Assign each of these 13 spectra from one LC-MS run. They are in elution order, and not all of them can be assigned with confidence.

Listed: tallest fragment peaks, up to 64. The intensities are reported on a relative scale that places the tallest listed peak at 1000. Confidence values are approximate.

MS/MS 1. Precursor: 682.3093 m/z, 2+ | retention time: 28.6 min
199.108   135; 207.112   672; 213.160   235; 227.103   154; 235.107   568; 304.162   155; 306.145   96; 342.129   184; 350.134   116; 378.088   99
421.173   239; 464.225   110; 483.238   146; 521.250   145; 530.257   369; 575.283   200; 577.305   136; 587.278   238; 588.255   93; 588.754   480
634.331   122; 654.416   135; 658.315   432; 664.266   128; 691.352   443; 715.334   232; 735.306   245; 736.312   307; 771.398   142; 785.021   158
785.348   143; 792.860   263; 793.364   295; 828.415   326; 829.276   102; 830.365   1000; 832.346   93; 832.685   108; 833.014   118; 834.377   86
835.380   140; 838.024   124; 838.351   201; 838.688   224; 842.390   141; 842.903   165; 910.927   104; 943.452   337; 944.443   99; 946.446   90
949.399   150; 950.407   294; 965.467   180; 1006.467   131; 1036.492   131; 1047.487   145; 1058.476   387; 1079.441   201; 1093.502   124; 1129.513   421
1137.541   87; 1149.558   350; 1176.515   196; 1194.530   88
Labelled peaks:
mz,ion
304.162,y2+
530.257,y4+
658.315,y6+
830.365,y7+
943.452,y8+
1058.476,y9+
1129.513,y10+
235.107,b2+
306.145,b3+
421.173,b4+
207.112,a2+
350.134,internal YAD
Top hit: AYADID(+57.02)GAPEER, favoured

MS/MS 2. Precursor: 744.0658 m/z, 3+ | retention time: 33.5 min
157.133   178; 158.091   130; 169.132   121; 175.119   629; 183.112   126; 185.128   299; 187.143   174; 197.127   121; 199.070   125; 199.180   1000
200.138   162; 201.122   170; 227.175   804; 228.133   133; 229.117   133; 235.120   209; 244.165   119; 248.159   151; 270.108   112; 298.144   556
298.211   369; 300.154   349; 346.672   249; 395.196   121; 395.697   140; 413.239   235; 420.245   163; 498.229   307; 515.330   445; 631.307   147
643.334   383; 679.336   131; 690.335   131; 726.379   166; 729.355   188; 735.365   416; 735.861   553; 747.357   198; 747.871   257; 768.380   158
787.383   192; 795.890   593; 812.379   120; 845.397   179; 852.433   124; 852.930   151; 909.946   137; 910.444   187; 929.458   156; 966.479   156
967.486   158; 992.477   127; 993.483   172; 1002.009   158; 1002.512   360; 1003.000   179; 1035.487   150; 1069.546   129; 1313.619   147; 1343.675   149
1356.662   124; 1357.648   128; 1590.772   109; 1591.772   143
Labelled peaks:
mz,ion
248.159,y2+
420.245,y4+
768.380,y7+
992.477,y9+
1356.662,y13+
747.357,y14++
1590.772,y15+
795.890,y15++
852.433,y16++
909.946,y17++
966.479,y18++
1002.009,y19++
227.175,b2+
298.211,b3+
787.383,y15-NH3++
993.483,y19-NH3++
199.180,a2+
300.154,internal ALD
413.239,internal LALD
852.930,y16++ isotope
910.444,y17++ isotope
1002.512,y19++ isotope
1591.772,y15+ isotope
Top hit: ILALDLPHGGHLSHGYQTATK at M+1, secure

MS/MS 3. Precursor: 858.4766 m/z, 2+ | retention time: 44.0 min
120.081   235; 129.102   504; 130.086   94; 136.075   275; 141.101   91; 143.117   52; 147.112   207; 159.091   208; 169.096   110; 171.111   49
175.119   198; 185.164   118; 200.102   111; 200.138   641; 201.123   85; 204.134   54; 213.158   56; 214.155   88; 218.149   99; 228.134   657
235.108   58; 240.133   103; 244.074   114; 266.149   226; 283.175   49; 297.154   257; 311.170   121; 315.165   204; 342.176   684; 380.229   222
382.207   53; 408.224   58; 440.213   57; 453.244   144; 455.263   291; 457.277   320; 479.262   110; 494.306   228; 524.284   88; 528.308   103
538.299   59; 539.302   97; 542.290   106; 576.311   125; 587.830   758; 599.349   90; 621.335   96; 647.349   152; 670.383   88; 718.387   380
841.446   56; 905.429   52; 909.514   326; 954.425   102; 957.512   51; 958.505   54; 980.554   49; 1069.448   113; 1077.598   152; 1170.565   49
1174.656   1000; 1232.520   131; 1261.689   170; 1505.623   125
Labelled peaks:
mz,ion
147.112,y1+
218.149,y2+
457.277,y5+
528.308,y6+
599.349,y7+
670.383,y8+
909.514,y11+
980.554,y12+
1077.598,y13+
539.302,y13++
1174.656,y14+
587.830,y14++
1261.689,y15+
228.134,b2+
342.176,b3+
455.263,b4+
542.290,b5+
129.102,y1-H2O+
130.086,y1-NH3+
201.123,y2-NH3+
524.284,b5-H2O+
621.335,b6-H2O+
718.387,b7-H2O+
957.512,b10-H2O+
958.505,b10-NH3+
200.138,a2+
141.101,internal PA-CO
169.096,internal PA
240.133,internal APA
266.149,internal PPA
297.154,internal NLS-H2O
311.170,internal APAA
315.165,internal NLS
382.207,internal PAAAA
408.224,internal PAPAA
453.244,internal PAAAAA
479.262,internal PAPAAA
Top hit: (+57.02)-GLNLSPPAPAAAAAPAAAK, favoured

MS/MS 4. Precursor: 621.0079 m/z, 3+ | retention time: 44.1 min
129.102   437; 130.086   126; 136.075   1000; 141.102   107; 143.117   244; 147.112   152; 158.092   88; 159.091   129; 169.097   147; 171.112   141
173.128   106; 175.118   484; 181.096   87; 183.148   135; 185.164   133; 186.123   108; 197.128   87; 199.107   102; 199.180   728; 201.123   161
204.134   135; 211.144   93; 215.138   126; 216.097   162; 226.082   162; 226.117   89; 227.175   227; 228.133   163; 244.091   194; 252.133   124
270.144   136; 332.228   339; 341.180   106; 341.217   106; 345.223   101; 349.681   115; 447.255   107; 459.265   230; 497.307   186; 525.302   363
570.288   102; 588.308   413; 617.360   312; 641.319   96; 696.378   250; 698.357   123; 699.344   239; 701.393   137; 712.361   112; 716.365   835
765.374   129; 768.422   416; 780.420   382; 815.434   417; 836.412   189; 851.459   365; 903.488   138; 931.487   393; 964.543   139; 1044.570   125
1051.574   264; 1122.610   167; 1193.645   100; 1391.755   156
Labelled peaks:
mz,ion
147.112,y1+
332.228,y2+
447.255,y3+
617.360,y5+
780.420,y6+
851.459,y7+
964.543,y8+
1051.574,y9+
1122.610,y10+
1193.645,y11+
1391.755,y13+
696.378,y13++
227.175,b2+
341.217,b3+
129.102,y1-H2O+
130.086,y1-NH3+
199.180,a2+
252.133,internal PTA-H2O
270.144,internal PTA
341.180,internal PTAA
136.075,immonium Y
Top hit: IINEPTAASLAYGLDK(+57.02)K, favoured; or IINEPTAASLAYGLD(+57.02)KK, outside chance
Localization is not certain.

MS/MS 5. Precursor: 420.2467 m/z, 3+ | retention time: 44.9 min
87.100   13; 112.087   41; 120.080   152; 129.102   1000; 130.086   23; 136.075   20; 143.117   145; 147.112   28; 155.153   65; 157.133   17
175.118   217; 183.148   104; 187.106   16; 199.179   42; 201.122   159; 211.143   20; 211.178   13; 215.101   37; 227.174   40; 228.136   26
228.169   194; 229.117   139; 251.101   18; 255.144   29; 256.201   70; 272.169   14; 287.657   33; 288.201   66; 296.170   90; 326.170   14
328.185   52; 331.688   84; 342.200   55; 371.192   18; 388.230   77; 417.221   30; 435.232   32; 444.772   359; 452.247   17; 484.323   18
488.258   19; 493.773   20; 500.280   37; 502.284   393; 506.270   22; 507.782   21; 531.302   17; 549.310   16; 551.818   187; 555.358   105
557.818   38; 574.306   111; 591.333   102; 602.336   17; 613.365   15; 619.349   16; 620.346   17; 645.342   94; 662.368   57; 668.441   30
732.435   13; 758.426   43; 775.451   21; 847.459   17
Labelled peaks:
mz,ion
175.118,y1+
591.333,y4+
296.170,y4++
662.368,y5+
331.688,y5++
775.451,y6+
388.230,y6++
444.772,y7++
502.284,y8++
551.818,y9++
371.192,b3+
574.306,y4-NH3+
287.657,y4-NH3++
645.342,y5-NH3+
758.426,y6-NH3+
493.773,y8-NH3++
129.102,a1+
228.169,a2+
187.106,internal VD-CO
199.179,internal LL-CO
201.122,internal DL-CO
215.101,internal VD
227.174,internal LL
229.117,internal DL
328.185,internal VDL
342.200,internal DLL
417.221,internal PYR
488.258,internal APYR
112.087,immonium R-NH3
136.075,immonium Y
Top hit: (+57.02)-VVDLLAPYRR, probable

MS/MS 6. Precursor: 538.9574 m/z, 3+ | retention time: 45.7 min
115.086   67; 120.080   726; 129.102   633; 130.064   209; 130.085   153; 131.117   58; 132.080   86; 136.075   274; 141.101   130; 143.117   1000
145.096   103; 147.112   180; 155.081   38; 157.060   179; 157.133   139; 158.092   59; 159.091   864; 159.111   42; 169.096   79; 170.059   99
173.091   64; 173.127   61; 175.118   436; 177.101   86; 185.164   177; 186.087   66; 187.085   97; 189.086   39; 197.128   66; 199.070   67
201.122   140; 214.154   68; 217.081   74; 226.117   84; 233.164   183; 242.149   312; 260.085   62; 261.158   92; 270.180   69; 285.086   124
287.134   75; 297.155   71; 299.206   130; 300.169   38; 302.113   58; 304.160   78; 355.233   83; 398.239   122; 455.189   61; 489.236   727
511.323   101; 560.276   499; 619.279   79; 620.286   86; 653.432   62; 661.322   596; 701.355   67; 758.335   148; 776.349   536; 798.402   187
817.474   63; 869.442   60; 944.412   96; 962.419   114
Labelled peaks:
mz,ion
175.118,y1+
304.160,y2+
489.236,y4+
560.276,y5+
661.322,y6+
776.349,y7+
962.419,y8+
299.206,b2+
653.432,b5+
158.092,y1-NH3+
287.134,y2-NH3+
758.335,y7-H2O+
944.412,y8-H2O+
141.101,b2-H2O++
143.117,a1+
145.096,internal TA-CO
155.081,internal TA-H2O
173.091,internal TA
186.087,internal GQ
189.086,internal DT-CO
199.070,internal DT-H2O
214.154,internal LQ-CO
217.081,internal DT
242.149,internal LQ
300.169,internal IW
302.113,internal WD
355.233,internal LQI
159.091,immonium W
Top hit: (+57.02)-IKLQIWDTAGQER, uncertain; or IK(+57.02)LQIWDTAGQER, outside chance
Localization is not certain.

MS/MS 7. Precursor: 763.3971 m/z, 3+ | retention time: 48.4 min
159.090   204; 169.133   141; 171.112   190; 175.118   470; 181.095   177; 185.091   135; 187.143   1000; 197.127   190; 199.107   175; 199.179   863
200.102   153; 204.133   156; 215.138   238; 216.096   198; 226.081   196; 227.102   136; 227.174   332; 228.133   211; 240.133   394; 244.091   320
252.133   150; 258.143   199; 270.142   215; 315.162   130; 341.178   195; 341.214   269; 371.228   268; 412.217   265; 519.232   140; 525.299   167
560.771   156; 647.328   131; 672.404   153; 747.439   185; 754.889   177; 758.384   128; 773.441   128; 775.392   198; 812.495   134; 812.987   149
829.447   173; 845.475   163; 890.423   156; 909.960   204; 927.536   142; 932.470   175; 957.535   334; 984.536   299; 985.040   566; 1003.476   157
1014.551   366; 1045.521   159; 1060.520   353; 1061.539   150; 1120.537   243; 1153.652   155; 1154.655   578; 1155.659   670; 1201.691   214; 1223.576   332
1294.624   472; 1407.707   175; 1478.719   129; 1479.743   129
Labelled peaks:
mz,ion
519.232,y4+
647.328,y5+
775.392,y6+
890.423,y7+
1060.520,y9+
1223.576,y10+
1294.624,y11+
1407.707,y12+
1478.719,y13+
909.960,y17++
227.174,b2+
341.214,b3+
258.143,y2-H2O+
315.162,y5-H2O++
199.179,a2+
252.133,internal PTA-H2O
270.142,internal PTA
341.178,internal PTAA
412.217,internal PTAAA
525.299,internal PTAAAI
Top hit: IINEPTAAAIAYGLDQKGE(+57.02)EK, uncertain; or IINEPTAAAIAYGLDQKGEE(+57.02)K, outside chance; or IINEPTAAAIAYGLDQKGEEK(+57.02), outside chance
Localization is not certain.

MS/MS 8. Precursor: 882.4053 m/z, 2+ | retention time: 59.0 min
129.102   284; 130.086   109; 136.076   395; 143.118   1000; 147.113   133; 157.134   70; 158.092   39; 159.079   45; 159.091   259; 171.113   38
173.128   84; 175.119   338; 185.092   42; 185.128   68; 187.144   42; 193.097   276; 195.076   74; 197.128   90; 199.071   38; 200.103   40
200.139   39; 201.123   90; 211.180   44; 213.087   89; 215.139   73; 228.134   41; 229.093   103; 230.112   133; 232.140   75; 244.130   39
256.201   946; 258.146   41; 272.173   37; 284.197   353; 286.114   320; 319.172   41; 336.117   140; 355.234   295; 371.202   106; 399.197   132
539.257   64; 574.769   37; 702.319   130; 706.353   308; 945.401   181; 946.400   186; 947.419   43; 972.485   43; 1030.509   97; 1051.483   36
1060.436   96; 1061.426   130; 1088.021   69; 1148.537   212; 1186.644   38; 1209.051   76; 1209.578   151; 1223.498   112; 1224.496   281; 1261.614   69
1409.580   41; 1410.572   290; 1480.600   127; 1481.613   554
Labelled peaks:
mz,ion
175.119,y1+
232.140,y2+
319.172,y3+
539.257,y5+
702.319,y6+
945.401,y8+
1060.436,y9+
1223.498,y10+
1409.580,y11+
1480.600,y12+
171.113,b1+
284.197,b2+
355.234,b3+
158.092,y1-NH3+
143.118,a1+
256.201,a2+
157.134,internal IA-CO
185.128,internal IA
136.076,immonium Y
159.091,immonium W
946.400,y8+ isotope
Top hit: (+57.02)-LIAWYDNEYGYSGR, probable

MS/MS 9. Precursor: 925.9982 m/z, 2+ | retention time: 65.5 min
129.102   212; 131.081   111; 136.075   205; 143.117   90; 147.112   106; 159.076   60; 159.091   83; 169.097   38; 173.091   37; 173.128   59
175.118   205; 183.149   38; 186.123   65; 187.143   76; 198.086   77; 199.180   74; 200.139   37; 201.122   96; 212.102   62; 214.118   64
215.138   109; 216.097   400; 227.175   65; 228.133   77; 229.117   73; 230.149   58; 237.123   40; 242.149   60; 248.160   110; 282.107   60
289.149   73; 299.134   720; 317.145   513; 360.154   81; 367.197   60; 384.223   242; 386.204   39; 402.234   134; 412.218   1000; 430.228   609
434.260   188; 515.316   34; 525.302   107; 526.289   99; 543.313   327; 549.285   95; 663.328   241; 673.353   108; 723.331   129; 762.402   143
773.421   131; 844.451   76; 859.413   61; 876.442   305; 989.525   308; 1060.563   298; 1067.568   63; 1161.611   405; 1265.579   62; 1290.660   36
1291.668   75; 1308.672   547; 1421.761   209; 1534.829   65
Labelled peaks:
mz,ion
147.112,y1+
248.160,y2+
434.260,y4+
549.285,y5+
663.328,y6+
762.402,y7+
876.442,y8+
989.525,y9+
1060.563,y10+
1161.611,y11+
1308.672,y12+
1421.761,y13+
1534.829,y14+
159.076,b1+
216.097,b2+
317.145,b3+
430.228,b4+
543.313,b5+
129.102,y1-H2O+
230.149,y2-H2O+
859.413,y8-NH3+
1290.660,y12-H2O+
198.086,b2-H2O+
299.134,b3-H2O+
412.218,b4-H2O+
525.302,b5-H2O+
773.421,b7-H2O+
844.451,b8-H2O+
131.081,a1+
289.149,a3+
402.234,a4+
515.316,a5+
173.091,internal TA
173.128,internal VT-CO
186.123,internal NV-CO
187.143,internal TL-CO
199.180,internal LL-CO
200.139,internal IN-CO
201.122,internal VT
214.118,internal NV
215.138,internal TL
227.175,internal LL
228.133,internal IN
Top hit: (+57.02)-TGTLLFTAINVNDSVTK, favoured

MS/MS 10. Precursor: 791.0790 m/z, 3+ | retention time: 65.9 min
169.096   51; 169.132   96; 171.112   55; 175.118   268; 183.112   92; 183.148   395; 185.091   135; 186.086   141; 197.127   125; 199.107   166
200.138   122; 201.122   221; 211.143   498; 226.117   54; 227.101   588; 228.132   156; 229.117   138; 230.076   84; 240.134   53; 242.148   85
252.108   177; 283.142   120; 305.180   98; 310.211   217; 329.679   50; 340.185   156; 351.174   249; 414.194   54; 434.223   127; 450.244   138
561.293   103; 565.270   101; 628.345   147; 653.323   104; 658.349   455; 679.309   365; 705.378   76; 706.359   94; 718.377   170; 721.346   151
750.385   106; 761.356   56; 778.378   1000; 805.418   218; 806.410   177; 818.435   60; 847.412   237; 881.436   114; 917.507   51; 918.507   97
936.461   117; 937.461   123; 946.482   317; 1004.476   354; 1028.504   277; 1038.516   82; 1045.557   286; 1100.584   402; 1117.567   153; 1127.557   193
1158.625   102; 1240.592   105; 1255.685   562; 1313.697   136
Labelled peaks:
mz,ion
175.118,y1+
561.293,y5+
658.349,y6+
329.679,y6++
805.418,y7+
936.461,y8+
818.435,b7+
917.507,b8+
881.436,y17-NH3++
226.117,b2-H2O+
227.101,b2-NH3+
340.185,b3-NH3+
1100.584,b10-NH3+
918.507,b8+ isotope
937.461,y8+ isotope
Top hit: KDLYANIVLSGGTTMFPGISER at M+2, probable

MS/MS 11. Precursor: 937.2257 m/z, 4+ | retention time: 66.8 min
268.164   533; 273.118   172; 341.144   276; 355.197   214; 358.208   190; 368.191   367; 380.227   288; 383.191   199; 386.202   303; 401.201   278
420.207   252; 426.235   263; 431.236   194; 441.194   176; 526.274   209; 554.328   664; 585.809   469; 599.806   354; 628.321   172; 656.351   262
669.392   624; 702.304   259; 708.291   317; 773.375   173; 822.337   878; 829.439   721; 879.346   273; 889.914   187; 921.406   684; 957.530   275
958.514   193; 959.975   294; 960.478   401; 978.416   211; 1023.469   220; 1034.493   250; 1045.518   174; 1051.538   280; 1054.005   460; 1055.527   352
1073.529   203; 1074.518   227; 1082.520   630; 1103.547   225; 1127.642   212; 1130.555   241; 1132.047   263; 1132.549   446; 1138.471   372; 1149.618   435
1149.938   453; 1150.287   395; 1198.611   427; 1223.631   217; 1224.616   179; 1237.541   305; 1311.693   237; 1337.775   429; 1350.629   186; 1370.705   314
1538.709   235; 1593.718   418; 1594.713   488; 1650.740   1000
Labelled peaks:
mz,ion
420.207,y4+
708.291,y6+
822.337,y7+
921.406,y8+
1034.493,y9+
1650.740,y14+
889.914,y15++
1054.005,y19++
1082.520,y20++
1132.047,y21++
1223.631,b13+
1370.705,b14+
1073.529,y20-H2O++
355.197,b8-NH3++
268.164,internal PGL
273.118,internal GGAS
426.235,internal PGLSA
441.194,internal PDID
554.328,internal PGLSAK
1132.549,y21++ isotope
Top hit: TAPGLSAKPDIDGFLVGGASLKPEFAD(+57.02)IVNC(+57.02)QGDTK, outside chance; or TAPGLSAKPDIDGFLVGGASLKPE(+57.02)FADIVNC(+57.02)QGDTK, outside chance
Localization is not certain.

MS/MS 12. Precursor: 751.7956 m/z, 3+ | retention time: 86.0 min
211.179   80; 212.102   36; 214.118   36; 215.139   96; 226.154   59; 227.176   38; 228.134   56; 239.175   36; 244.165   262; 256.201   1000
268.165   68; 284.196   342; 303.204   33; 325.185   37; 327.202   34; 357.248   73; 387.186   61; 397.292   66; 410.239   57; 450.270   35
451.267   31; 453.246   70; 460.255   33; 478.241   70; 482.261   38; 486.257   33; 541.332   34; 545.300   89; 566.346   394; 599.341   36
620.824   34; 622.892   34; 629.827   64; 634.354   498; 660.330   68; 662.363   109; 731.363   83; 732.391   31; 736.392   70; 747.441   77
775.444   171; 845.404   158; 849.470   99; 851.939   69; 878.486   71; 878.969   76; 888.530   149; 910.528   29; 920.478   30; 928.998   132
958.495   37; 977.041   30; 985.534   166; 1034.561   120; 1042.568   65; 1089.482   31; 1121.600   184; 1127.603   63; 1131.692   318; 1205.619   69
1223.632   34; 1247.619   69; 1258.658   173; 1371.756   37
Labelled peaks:
mz,ion
244.165,y2+
357.248,y3+
1131.692,y10+
566.346,y10++
622.892,y11++
227.176,b2+
284.196,b3+
541.332,b6+
910.528,b11+
226.154,y2-H2O+
256.201,a3+
214.118,internal GGV
228.134,internal LGG
325.185,internal LPN
327.202,internal LGGV
451.267,internal IH(+15.99)AI
478.241,internal PNIH(+15.99)
662.363,internal PNIH(+15.99)AI
Top hit: LLGGVTIAAGGVLPNIH(+15.99)AILLPK, outside chance; or LLGGVTIAAGGVLP(+15.99)NIHAILLPK, outside chance
Localization is not certain.

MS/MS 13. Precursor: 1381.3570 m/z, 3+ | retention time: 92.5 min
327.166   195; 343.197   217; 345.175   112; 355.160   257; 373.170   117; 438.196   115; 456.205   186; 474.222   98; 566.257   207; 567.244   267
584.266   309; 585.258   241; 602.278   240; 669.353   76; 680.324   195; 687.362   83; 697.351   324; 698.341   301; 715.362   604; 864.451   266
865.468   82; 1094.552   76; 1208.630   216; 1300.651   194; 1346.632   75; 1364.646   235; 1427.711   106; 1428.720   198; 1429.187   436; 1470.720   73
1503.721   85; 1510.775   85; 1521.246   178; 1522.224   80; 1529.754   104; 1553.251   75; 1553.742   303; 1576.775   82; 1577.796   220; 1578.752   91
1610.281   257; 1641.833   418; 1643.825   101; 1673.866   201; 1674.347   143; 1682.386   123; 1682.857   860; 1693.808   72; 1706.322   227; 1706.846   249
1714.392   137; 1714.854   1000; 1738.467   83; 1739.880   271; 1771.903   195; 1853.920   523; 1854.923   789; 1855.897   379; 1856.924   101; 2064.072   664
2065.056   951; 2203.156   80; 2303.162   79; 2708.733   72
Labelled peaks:
mz,ion
864.451,y7+
1094.552,y9+
1427.711,y12+
1641.833,y14+
1853.920,y16+
2064.072,y18+
1428.720,y25++
1714.392,y30++
373.170,b4+
474.222,b5+
602.278,b6+
715.362,b7+
1510.775,y13-H2O+
1739.880,y15-NH3+
355.160,b4-H2O+
456.205,b5-H2O+
584.266,b6-H2O+
585.258,b6-NH3+
697.351,b7-H2O+
698.341,b7-NH3+
345.175,a4+
687.362,a7+
343.197,internal ITQ
1854.923,y16+ isotope
Top hit: N(+0.98)GSITQLPILTM(+15.99)PNDDITHPIPDLTGYITEGQIYLDR, favoured

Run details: The material is from Phaeodactylum tricornutum. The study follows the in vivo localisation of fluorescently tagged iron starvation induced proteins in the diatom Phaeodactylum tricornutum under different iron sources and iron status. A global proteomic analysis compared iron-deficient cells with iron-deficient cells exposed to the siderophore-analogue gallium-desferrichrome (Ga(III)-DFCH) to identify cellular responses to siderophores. Sample details: material: cells. The peptides result from digestion with trypsin. Mass spectrometer used: Q Exactive Plus.